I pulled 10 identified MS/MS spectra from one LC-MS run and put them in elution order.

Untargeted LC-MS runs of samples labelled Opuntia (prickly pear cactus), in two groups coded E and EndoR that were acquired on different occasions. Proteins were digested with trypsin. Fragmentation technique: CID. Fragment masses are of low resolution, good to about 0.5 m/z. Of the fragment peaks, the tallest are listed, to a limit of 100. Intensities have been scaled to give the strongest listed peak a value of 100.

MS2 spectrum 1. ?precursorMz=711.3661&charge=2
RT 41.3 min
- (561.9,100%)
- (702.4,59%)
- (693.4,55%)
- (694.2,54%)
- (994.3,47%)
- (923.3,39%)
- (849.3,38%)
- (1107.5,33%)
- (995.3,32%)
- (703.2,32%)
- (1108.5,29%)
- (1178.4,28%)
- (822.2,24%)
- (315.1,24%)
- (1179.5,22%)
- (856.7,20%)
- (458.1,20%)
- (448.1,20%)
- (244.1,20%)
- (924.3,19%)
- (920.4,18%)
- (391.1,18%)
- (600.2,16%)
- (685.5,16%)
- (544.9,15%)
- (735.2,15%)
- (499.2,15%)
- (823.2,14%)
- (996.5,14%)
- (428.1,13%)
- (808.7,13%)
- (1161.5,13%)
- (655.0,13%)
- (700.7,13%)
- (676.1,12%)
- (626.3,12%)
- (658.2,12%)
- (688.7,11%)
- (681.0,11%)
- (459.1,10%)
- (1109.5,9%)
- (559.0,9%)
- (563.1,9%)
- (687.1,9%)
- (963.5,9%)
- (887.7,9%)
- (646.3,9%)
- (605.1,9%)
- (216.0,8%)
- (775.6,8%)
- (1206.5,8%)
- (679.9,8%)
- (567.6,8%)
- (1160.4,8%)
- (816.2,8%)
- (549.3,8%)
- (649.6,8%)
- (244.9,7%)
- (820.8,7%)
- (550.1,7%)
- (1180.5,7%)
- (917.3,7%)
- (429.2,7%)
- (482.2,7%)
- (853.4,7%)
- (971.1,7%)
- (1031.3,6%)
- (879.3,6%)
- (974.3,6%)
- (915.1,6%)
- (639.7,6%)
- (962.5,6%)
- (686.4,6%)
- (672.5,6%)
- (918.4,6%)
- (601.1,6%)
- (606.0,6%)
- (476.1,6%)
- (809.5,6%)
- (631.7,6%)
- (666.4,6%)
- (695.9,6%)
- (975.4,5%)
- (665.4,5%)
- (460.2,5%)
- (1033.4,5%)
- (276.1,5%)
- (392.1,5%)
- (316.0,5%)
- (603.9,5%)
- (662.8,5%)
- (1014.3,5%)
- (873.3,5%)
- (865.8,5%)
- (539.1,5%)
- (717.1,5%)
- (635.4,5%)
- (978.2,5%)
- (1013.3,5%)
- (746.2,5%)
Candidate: TNVIATSDATGFPK
How sure: high
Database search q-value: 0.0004
Observed mass: 1420.718 Da
Order taken from the database: T1-N2, D8-A9, P13-K14
Fragment annotation: 216.0 [b2]; 244.1 [y2]; 315.1 [b3]; 391.1 [y3]; 392.1 [y3+i]; 428.1 [b4]; 448.1 [y4]; 482.2 [b5-NH3]; 499.2 [b5]; 549.3 [y5]; 600.2 [b6]; 601.1 [b6+i]; 687.1 [b7]; 702.4 [precursor-H2O^2]; 735.2 [y7]; 822.2 [y8]; 823.2 [y8+i]; 873.3 [b9]; 923.3 [y9]; 924.3 [y9+i]; 974.3 [b10]; 994.3 [y10]; 995.3 [y10+i]; 1013.3 [b11-H2O]; 1014.3 [b11-NH3]; 1031.3 [b11]; 1107.5 [y11]; 1160.4 [b12-H2O]; 1161.5 [b12-NH3]; 1178.4 [b12]; 1179.5 [b12+i]; 1206.5 [y12]

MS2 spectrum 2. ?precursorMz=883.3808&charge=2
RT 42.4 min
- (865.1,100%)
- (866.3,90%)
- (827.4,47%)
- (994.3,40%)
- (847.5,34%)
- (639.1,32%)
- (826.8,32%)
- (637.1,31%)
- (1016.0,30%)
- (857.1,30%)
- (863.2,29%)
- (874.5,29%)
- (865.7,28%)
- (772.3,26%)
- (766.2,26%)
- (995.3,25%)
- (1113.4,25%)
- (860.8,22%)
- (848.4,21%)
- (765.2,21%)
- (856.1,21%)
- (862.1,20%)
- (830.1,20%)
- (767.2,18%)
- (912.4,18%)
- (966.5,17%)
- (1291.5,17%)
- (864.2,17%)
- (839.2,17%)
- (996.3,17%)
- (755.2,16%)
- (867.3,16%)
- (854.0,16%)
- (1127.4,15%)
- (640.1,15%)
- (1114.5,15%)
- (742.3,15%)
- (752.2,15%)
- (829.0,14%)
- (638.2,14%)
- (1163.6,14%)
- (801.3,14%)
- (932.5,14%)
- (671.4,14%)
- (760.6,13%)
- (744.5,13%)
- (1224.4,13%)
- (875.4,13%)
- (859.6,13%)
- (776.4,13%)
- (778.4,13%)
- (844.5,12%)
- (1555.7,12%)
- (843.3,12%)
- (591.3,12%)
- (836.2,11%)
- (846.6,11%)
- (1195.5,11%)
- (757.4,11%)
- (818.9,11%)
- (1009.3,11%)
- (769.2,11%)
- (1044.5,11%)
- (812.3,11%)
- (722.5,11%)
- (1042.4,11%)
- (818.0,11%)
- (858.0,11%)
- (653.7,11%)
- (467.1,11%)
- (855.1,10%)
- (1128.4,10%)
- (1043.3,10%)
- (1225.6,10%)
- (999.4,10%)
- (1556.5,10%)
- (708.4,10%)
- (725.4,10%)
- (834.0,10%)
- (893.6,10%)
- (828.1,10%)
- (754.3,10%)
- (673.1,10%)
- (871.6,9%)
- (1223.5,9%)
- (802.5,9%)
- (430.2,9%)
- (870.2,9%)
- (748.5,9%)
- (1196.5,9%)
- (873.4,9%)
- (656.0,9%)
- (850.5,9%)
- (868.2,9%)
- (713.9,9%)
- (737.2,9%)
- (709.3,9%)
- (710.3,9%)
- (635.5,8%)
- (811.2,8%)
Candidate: AC[Carbamidomethyl]ENPTVIEIGDC[Carbamidomethyl]C[Carbamidomethyl]K
How sure: high
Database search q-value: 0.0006
Observed mass: 1764.747 Da
Order taken from the database: C2-N4, P5-T6, I8-E9, G11-D12, C13-K15
Fragment annotation: 467.1 [y3]; 639.1 [y5]; 640.1 [y5+i]; 673.1 [b6]; 752.2 [y6]; 754.3 [b7-H2O]; 755.2 [b7-NH3]; 772.3 [b7]; 847.5 [y14^2]; 874.5 [precursor-H2O^2]; 994.3 [y8]; 995.3 [y8+i]; 1127.4 [b10]; 1128.4 [b10+i]; 1291.5 [y11]

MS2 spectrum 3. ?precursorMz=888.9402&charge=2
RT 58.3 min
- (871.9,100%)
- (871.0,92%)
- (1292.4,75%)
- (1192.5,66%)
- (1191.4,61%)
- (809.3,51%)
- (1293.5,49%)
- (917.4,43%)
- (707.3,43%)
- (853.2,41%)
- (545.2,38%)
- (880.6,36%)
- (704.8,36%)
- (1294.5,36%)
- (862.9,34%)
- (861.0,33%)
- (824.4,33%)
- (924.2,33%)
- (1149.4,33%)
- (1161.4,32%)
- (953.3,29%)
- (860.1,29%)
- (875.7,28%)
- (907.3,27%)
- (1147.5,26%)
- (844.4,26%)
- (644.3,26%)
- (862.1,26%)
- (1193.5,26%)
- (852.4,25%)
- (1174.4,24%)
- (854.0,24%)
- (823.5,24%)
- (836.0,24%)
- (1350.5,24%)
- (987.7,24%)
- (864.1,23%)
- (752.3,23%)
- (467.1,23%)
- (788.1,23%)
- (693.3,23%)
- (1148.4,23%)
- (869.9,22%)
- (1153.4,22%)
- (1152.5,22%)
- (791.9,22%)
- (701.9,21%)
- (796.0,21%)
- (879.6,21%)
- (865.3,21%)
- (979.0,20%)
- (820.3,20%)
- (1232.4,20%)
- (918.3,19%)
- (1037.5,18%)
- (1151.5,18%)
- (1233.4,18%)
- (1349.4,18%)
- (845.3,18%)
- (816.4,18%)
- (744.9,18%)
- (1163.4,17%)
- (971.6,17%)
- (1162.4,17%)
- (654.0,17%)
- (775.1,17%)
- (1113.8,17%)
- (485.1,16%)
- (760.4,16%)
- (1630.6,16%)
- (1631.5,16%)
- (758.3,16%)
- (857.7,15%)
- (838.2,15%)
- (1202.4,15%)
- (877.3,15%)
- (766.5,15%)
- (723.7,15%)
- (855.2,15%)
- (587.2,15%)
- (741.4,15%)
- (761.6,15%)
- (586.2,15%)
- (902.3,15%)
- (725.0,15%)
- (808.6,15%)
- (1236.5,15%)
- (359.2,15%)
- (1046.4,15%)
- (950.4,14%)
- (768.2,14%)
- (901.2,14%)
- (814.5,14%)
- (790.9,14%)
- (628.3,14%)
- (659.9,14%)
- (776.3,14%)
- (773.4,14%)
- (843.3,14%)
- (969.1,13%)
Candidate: AINSVMDEGSEVGELVK
How sure: high
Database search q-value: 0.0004
Observed mass: 1775.866 Da
Order taken from the database: I2-V5, G9-S10, G13-E14, L15-V16
Fragment annotation: 359.2 [y3]; 467.1 [b5-H2O]; 485.1 [b5]; 545.2 [y5]; 644.3 [y6]; 773.4 [y7]; 843.3 [b8-NH3 or y8-NH3]; 853.2 [y16^2]; 860.1 [b8 or y8]; 917.4 [y9]; 918.3 [y9+i]; 1046.4 [y10]; 1161.4 [y11]; 1162.4 [y11+i]; 1232.4 [b12]; 1233.4 [b12+i]; 1292.4 [y12]; 1293.5 [y12+i]; 1630.6 [b16]; 1631.5 [b16+i]

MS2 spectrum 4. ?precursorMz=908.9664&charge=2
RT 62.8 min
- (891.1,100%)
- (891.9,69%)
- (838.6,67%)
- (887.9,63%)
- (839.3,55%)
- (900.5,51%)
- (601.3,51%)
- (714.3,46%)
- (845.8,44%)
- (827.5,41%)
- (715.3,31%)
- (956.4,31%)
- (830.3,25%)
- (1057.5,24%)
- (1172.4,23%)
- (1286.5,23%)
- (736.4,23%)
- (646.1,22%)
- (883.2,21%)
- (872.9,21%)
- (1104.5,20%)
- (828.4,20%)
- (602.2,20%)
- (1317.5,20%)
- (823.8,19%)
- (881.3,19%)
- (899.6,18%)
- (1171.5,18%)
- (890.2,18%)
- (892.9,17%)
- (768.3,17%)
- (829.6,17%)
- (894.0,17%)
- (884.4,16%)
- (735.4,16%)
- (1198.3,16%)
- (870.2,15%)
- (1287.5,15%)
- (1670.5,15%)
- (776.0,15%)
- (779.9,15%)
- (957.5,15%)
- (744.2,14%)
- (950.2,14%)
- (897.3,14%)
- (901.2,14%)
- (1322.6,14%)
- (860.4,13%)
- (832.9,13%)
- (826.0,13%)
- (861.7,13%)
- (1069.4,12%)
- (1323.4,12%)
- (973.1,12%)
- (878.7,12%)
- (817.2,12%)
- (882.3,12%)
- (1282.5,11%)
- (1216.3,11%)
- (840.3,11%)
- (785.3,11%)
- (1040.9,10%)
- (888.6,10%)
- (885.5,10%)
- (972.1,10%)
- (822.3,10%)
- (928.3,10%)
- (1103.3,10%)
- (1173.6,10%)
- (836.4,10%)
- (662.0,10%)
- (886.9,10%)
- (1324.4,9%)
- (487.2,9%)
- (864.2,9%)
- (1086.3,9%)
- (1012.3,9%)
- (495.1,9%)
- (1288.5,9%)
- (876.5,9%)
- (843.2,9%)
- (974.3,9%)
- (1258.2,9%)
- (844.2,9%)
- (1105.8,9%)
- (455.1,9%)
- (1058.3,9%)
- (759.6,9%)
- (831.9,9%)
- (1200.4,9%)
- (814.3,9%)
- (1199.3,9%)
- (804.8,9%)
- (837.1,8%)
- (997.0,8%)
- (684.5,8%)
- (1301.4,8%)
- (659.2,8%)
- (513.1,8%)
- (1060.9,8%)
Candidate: ASSGDLDNTEIINQVLK
How sure: high
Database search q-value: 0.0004
Observed mass: 1815.918 Da
Order taken from the database: A1-L6, Q14-K17
Fragment annotation: 487.2 [y4]; 513.1 [b6-H2O]; 601.3 [y5]; 602.2 [y5+i]; 646.1 [b7]; 714.3 [y6]; 827.5 [y7]; 828.4 [y7+i]; 843.2 [b9-H2O]; 956.4 [y8]; 957.5 [y8+i]; 1057.5 [y9]; 1058.3 [y9+i]; 1086.3 [b11-NH3]; 1103.3 [b11]; 1171.5 [y10]; 1286.5 [y11]; 1287.5 [y11+i]

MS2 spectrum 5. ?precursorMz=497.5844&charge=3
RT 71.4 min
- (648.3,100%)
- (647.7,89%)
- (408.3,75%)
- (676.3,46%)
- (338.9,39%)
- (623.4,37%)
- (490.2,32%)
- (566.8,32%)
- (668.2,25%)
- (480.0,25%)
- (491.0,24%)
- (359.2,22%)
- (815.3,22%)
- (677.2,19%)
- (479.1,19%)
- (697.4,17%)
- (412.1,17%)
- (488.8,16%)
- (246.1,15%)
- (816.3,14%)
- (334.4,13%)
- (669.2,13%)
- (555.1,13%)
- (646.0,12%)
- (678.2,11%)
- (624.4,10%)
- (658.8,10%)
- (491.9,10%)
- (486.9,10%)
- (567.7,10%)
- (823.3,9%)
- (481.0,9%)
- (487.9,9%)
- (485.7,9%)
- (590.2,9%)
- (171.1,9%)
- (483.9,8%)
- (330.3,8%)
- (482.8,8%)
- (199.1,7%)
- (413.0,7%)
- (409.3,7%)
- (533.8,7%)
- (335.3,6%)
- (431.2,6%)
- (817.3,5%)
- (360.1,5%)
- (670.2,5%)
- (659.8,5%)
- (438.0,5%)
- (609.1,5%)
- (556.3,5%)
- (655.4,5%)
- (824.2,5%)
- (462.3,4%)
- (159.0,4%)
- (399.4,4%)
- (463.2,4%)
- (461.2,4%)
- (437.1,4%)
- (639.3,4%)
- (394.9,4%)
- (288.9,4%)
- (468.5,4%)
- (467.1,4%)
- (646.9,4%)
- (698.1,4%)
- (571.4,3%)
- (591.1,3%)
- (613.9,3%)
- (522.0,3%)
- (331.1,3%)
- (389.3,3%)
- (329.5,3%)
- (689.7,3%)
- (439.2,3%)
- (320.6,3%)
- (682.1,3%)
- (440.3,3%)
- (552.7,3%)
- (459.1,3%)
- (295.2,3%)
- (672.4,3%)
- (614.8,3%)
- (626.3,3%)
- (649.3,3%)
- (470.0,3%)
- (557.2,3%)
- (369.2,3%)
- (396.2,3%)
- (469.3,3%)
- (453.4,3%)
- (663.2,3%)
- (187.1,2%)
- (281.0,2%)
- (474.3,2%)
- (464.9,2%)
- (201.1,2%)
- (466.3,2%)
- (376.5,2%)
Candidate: HSIGC[Carbamidomethyl]LFWMLAR
How sure: high
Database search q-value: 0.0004
Observed mass: 1489.731 Da
Order taken from the database: H1-C5
Fragment annotation: 159.0 [imm W]; 246.1 [y2]; 338.9 [y5^2]; 359.2 [y3]; 360.1 [y3+i]; 408.3 [b7^2]; 412.1 [y6^2]; 490.2 [y4]; 555.1 [b5]; 556.3 [b5+i]; 566.8 [b9^2]; 623.4 [b10^2]; 658.8 [b11^2]; 668.2 [b6]; 669.2 [b6+i]; 676.3 [y5]; 815.3 [b7]; 816.3 [b7+i]; 823.3 [y6]; 824.2 [y6+i]

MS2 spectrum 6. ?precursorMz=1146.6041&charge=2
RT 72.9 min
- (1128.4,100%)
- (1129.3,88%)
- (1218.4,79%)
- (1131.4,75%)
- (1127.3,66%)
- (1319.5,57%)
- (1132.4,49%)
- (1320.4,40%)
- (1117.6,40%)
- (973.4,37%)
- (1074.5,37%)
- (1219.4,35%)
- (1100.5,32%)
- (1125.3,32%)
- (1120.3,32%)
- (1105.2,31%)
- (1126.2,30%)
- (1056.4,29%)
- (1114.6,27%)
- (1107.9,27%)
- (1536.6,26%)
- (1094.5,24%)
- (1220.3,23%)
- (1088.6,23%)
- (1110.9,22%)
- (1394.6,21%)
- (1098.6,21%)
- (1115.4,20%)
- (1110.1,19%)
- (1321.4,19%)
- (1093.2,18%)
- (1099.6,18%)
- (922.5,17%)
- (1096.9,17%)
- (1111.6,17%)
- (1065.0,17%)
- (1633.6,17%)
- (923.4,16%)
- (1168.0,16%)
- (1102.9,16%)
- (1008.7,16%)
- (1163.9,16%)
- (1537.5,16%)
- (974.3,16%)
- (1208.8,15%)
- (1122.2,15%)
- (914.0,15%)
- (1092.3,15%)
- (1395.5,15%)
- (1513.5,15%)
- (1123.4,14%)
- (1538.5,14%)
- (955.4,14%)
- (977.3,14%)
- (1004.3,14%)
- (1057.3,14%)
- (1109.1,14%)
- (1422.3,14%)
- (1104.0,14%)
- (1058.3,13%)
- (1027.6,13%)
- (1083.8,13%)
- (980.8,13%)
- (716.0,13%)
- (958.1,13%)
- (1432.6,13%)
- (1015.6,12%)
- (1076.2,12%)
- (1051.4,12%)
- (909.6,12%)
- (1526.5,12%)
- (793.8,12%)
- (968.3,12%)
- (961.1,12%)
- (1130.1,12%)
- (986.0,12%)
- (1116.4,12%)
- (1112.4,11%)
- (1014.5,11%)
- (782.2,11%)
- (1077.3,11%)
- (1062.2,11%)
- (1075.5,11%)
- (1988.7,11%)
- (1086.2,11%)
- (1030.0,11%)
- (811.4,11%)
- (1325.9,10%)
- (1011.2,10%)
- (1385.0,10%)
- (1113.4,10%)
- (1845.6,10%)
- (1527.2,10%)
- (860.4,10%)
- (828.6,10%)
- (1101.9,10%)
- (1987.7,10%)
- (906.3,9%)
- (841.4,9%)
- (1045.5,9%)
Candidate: VVLAYLNSLTSPESEELAAASK
How sure: fairly high
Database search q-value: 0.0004
Observed mass: 2291.194 Da
Order taken from the database: V1-L6, N7-S8, P12-K22
Fragment annotation: 860.4 [b8]; 955.4 [b9-H2O]; 973.4 [b9]; 974.3 [b9+i]; 1056.4 [b10-H2O]; 1057.3 [b10-H2O+i]; 1074.5 [b10]; 1075.5 [b10+i]; 1131.4 [y11]; 1132.4 [y11+i]; 1218.4 [y12]; 1219.4 [y12+i]; 1319.5 [y13]; 1320.4 [y13+i]; 1432.6 [y14]; 1633.6 [y16]

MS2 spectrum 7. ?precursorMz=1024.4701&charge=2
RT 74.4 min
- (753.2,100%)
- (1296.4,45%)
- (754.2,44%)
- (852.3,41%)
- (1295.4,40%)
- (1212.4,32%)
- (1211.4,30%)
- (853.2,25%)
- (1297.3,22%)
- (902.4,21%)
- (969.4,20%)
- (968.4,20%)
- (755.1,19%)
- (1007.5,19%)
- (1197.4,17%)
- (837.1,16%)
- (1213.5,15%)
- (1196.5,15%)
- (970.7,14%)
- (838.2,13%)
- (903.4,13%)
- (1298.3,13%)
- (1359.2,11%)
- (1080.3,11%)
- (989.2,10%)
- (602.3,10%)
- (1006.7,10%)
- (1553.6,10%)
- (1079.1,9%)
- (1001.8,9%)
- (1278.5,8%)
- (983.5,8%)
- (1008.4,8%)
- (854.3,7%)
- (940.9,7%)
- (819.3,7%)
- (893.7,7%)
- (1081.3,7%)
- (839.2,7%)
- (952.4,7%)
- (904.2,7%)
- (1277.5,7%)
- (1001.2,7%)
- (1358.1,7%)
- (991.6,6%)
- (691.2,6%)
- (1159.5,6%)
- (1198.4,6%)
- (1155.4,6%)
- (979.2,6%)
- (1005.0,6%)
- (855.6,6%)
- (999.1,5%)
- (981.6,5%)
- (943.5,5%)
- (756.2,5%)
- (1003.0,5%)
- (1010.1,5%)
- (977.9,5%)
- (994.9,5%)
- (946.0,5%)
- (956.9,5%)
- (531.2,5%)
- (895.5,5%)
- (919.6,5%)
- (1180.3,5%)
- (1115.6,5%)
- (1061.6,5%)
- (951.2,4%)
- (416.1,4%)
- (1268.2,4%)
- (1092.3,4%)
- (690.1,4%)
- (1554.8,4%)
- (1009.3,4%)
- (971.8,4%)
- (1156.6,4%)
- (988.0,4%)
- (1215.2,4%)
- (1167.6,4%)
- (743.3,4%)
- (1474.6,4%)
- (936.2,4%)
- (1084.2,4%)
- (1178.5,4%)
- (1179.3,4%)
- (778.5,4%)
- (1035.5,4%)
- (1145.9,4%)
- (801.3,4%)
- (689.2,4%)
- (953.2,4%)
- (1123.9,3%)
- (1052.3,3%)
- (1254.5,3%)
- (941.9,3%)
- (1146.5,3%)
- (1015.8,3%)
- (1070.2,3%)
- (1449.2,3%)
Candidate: IMWGSDFPYVVPEC[Carbamidomethyl]GYK
How sure: fairly high
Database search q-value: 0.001
Observed mass: 2046.926 Da
Order taken from the database: I1-M2, W3-D6, P8-Y9, P12-K17
Fragment annotation: 690.1 [b6]; 753.2 [y6]; 754.2 [y6+i]; 819.3 [b7-H2O]; 837.1 [b7]; 852.3 [y7]; 853.2 [y7+i]; 902.4 [y15^2]; 951.2 [y8]; 1079.1 [b9-H2O]; 1178.5 [b10-H2O]; 1196.5 [b10]; 1211.4 [y10]; 1277.5 [b11-H2O]; 1295.4 [b11]

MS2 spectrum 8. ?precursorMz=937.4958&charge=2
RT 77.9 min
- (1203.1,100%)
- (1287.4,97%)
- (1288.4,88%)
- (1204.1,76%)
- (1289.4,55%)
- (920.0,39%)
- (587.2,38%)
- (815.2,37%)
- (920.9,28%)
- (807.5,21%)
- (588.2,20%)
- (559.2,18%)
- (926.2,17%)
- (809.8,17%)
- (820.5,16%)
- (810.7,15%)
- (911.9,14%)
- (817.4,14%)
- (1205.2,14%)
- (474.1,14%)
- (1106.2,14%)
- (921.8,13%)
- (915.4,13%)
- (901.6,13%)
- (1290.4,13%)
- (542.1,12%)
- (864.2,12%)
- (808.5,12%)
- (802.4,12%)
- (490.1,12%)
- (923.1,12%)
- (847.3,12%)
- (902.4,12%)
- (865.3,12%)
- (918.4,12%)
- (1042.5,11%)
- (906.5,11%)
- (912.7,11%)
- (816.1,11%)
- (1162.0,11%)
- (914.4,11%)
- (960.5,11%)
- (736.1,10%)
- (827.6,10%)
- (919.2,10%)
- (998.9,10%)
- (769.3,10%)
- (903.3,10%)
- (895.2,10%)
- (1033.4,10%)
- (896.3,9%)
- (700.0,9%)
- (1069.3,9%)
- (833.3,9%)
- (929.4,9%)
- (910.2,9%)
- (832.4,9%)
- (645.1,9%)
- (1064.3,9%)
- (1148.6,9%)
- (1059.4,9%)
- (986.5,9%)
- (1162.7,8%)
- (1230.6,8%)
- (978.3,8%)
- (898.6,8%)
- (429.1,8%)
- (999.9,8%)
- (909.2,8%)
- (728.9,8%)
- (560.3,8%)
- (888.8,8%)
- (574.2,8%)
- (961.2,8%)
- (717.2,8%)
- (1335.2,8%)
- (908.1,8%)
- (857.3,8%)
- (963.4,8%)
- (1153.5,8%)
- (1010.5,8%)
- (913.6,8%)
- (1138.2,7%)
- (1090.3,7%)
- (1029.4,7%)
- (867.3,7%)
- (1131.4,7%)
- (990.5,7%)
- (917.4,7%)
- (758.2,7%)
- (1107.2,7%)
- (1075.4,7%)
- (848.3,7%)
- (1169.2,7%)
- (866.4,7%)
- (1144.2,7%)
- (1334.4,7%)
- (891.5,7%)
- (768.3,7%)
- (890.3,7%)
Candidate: IFVGGLPYYFTEAQIR
How sure: fairly high
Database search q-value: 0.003
Observed mass: 1872.977 Da
Order taken from the database: I1-F2, V3-G5, P7-Y9, T11-R16
Fragment annotation: 474.1 [b5]; 559.2 [a6]; 587.2 [b6]; 588.2 [b6+i]; 717.2 [y6]; 807.5 [y14^2]; 847.3 [b8 or y7-NH3]; 864.2 [y7]; 1287.4 [y10]; 1288.4 [y10+i]

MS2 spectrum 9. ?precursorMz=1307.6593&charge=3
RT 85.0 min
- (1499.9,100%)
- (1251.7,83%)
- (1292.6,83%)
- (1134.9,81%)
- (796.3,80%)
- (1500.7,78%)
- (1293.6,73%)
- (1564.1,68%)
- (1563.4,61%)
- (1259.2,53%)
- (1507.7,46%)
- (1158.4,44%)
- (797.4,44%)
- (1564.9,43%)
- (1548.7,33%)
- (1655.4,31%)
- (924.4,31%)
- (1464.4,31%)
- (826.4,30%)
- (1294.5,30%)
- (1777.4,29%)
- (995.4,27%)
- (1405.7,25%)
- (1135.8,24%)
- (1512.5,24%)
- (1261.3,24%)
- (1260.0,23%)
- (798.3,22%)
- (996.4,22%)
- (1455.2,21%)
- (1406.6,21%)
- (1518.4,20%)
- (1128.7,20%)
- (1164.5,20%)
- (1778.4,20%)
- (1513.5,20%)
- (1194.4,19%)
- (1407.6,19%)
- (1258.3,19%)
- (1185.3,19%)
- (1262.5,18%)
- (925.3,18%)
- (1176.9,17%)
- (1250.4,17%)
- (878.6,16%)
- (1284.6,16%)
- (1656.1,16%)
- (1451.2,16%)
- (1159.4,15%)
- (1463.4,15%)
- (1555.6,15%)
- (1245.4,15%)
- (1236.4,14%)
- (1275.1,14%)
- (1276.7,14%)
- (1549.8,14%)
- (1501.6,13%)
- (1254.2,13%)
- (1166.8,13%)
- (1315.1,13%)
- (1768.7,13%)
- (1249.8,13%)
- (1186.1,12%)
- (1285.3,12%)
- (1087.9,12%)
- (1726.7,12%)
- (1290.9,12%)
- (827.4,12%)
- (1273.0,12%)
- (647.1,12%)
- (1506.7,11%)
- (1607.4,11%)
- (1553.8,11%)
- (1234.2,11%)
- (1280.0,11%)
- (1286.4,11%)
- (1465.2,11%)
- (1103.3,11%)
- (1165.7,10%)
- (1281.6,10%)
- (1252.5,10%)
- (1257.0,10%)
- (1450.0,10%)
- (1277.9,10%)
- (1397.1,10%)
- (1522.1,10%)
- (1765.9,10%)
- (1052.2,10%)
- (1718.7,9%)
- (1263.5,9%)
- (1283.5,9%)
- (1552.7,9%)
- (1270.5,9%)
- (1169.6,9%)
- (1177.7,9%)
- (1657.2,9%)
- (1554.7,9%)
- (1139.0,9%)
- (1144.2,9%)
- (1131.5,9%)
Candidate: RAVEAEGIPYTYVSSNYFASYFLPSLAQPGATTPPR
How sure: fairly high
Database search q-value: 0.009
Observed mass: 3919.956 Da
Order taken from the database: R1-I8, Y10-Y21, P24-L26, P29-R36
Fragment annotation: 796.3 [y8]; 797.4 [y8+i]; 826.4 [b8]; 827.4 [b8+i]; 924.4 [y9]; 925.3 [y9+i]; 995.4 [y10]; 1292.6 [y13]; 1293.6 [y13+i]; 1315.1 [b23^2]; 1405.7 [y14]; 1406.6 [y14+i]; 1499.9 [y27^2]; 1548.7 [y28^2]; 1552.7 [y15]; 1563.4 [b28^2]

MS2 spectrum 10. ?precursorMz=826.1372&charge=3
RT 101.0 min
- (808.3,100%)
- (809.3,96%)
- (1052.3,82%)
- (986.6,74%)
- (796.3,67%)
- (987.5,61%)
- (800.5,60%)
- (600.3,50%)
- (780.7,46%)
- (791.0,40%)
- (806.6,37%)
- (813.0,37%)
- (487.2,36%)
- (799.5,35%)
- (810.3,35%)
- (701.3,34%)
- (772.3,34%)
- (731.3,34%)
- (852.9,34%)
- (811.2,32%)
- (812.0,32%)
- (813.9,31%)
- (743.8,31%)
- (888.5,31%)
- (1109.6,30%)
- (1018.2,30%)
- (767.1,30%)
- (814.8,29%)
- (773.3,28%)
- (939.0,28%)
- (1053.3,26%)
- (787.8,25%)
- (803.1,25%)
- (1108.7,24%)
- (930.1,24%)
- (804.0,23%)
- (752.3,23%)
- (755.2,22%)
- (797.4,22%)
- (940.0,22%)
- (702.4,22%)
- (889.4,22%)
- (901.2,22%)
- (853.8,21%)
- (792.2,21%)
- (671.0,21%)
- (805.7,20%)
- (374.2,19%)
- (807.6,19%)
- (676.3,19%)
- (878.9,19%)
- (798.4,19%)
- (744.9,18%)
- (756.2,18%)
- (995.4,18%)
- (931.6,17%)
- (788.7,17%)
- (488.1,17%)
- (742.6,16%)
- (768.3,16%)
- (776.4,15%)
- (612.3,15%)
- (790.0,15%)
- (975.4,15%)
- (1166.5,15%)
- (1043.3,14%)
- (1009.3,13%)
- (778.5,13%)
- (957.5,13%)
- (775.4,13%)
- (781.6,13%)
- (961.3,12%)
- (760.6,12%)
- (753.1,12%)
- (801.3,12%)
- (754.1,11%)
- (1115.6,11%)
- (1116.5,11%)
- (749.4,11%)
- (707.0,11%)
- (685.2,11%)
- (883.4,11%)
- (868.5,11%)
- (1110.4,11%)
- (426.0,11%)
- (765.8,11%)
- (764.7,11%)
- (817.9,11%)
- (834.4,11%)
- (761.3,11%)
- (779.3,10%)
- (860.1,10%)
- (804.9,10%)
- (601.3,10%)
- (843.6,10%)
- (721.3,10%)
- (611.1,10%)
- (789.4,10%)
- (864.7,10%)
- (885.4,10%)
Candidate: [Gln->pyro-Glu]-QKPLLIVAEDVDSEALATLILNK
How sure: high
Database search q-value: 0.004
Observed mass: 2475.390 Da
Order taken from the database: Q1-I6, A8-E9, D10-A15, N22-K23
Fragment annotation: 374.2 [y3]; 487.2 [y4]; 600.3 [y5]; 601.3 [y5+i]; 676.3 [b6]; 701.3 [y6]; 772.3 [y7]; 775.4 [b7]; 796.3 [b15^2]; 852.9 [b16^2]; 885.4 [y8]; 888.5 [b17^2]; 901.2 [y17^2]; 939.0 [b18^2]; 957.5 [y18^2 or b9-H2O]; 975.4 [b9]; 995.4 [b19^2]; 1052.3 [b20^2]; 1108.7 [b21^2]